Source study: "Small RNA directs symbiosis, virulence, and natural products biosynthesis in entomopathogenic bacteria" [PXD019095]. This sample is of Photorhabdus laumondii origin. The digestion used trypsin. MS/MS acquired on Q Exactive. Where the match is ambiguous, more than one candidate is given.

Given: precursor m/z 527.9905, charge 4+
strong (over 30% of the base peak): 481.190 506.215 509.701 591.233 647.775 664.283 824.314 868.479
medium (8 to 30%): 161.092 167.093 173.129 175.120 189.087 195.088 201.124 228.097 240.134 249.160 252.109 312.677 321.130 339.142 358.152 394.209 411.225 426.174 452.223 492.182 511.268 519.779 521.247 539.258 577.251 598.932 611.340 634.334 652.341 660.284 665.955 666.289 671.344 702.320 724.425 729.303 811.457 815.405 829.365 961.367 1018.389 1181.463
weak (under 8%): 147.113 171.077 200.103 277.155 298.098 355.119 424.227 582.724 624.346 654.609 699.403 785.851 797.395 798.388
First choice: LSNHSLYLYGHC[Carbamidomethyl]SAGNC[Carbamidomethyl]R
Reliability: near certain, 99%
Other contenders: none
Modified residues: carbamidomethylation on C12 and carbamidomethylation on C17 | Formula: C88H133N29O28S2 | Calculated mass: 2107.9316 Da | Mass error: +0.6 ppm | Share of listed intensity explained: 69% | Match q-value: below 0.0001 | Species: Photorhabdus laumondii | Observed mass: 2107.933 Da
Peak assignments: 824.314 [y7], 591.233 [y10(2+)], 664.283 [y6], 481.190 [y8(2+)], 647.775 [y11(2+)], 509.701 [y9(2+)], 506.215 [y4], 1018.389 [y9], 652.341 [b6], 577.251 [y5], 249.160 [int. LY-CO], 815.405 [b7], 539.258 [b5], 195.088 [int. GH], 666.289 [y17(3+) iso1], 358.152 [int. YGH], 521.247 [b5-H2O], 729.303 [y12(2+)], 634.334 [b6-H2O], 829.365 [y14(2+)], 598.932 [y15(3+)], 173.129 [a2], 665.955 [y17(3+)], 339.142 [int. SNH], 961.367 [y8], 1181.463 [y10], 167.093 [int. GH-CO], 252.109 [int. NH], 511.268 [a5], 321.130 [y8(3+)], 201.124 [b2], 452.223 [b4], 175.120 [y1], 426.174 [int. SNHS], 277.155 [int. LY], 424.227 [a4], 785.851 [y13(2+)], 298.098 [int. HC[Carbamidomethyl]], 797.395 [b7-H2O], 624.346 [a6], 355.119 [int. GHC[Carbamidomethyl]], 582.724 [y10-NH3(2+)]
Likely also present: STGSITVTYK (2+), giving 147.113 [y1], 189.087 [b2], 411.225 [y3], 611.340 [y5], 724.425 [y6], 811.457 [y7], 868.479 [y8]